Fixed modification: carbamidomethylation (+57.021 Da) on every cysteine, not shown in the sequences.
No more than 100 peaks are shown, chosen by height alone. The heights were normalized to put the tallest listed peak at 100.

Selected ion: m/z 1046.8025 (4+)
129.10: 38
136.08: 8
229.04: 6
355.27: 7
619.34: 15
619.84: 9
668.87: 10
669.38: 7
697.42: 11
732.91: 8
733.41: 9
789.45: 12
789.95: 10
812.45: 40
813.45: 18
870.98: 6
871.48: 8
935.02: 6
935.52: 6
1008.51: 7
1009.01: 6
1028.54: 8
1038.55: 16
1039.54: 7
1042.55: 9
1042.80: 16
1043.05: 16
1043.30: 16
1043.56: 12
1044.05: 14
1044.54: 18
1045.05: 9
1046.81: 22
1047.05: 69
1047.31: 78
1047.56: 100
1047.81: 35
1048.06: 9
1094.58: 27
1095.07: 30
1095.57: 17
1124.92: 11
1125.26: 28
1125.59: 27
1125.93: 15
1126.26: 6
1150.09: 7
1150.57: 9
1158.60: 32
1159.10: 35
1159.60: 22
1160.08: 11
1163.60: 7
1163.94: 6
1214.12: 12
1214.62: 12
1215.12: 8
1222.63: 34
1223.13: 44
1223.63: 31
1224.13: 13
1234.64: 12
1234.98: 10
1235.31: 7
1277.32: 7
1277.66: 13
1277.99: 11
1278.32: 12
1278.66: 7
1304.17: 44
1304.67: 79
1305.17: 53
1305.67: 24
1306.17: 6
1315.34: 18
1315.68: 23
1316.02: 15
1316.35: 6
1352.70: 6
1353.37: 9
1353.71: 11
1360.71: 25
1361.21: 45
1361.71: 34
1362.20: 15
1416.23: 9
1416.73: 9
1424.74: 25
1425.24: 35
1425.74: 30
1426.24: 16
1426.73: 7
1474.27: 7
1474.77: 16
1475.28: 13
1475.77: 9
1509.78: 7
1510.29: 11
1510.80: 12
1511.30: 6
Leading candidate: KLIENVDPEKAVQLYQQTANVFENEERLRQAVELLG 0.99
Precursor error: -2.5 ppm; Matched intensity: 80%; Bond coverage: 14 of 35; Taxon: Homo sapiens; Residues whose order the peaks leave open: E4-V6, P8-E9, T18-A19, N20-G36
Identified fragments: 136.08 (Imm-Y), 355.27 (b3+), 619.34 (b11++), 619.84 (b11++ 13C), 668.87 (b12++), 669.38 (b12++ 13C), 697.42 (b6+), 732.91 (b13++), 733.41 (b13++ 13C), 789.45 (b14++), 789.95 (b14++ 13C), 812.45 (b7+), 813.45 (b7+ 13C), 870.98 (b15++), 871.48 (b15++ 13C), 935.02 (b16++), 935.52 (b16++ 13C), 1008.51 (y17++), 1009.01 (y17++ 13C), 1038.55 (b9+), 1039.54 (b9+ 13C), 1042.55 (prec-NH3++++), 1042.80 (prec-NH3++++ 13C), 1043.05 (prec-NH3++++ 13C2), 1043.30 (prec-NH3++++ 13C3), 1046.81 (prec++++), 1047.05 (prec++++ 13C), 1047.31 (prec++++ 13C2), 1047.56 (prec++++ 13C3), 1094.58 (y19++), 1124.92 (y29+++), 1125.26 (y29+++ 13C), 1125.59 (y29+++ 13C2), 1125.93 (y29+++ 13C3), 1158.60 (y20++), 1159.10 (y20++ 13C), 1159.60 (y20++ 13C2), 1214.12 (y21-NH3++), 1214.62 (y21-NH3++ 13C), 1215.12 (y21-NH3++ 13C2), 1222.63 (y21++), 1223.13 (y21++ 13C), 1223.63 (y21++ 13C2), 1224.13 (y21++ 13C3), 1277.32 (y33+++), 1277.66 (y33+++ 13C), 1277.99 (y33+++ 13C2), 1278.32 (y33+++ 13C3), 1304.17 (y22++), 1304.67 (y22++ 13C), 1305.17 (y22++ 13C2), 1305.67 (y22++ 13C3), 1352.70 (y35+++), 1360.71 (y23++), 1361.21 (y23++ 13C), 1361.71 (y23++ 13C2), 1362.20 (y23++ 13C3), 1416.23 (y24-NH3++), 1416.73 (y24-NH3++ 13C), 1424.74 (y24++), 1425.24 (y24++ 13C), 1425.74 (y24++ 13C2), 1426.24 (y24++ 13C3), 1474.27 (y25++), 1474.77 (y25++ 13C), 1475.28 (y25++ 13C2), 1475.77 (y25++ 13C3), 1509.78 (y26++), 1510.29 (y26++ 13C), 1510.80 (y26++ 13C2), 1511.30 (y26++ 13C3)

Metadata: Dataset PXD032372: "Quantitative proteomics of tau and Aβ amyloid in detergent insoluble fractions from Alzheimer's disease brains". The sample was prepared from Homo sapiens. Sample conditions: material: frontal cortex; clinical group: Alzheimer's disease. Enzyme used for proteolysis: Lys-N. The instrument in this experiment was Orbitrap Eclipse; ions were fragmented by HCD.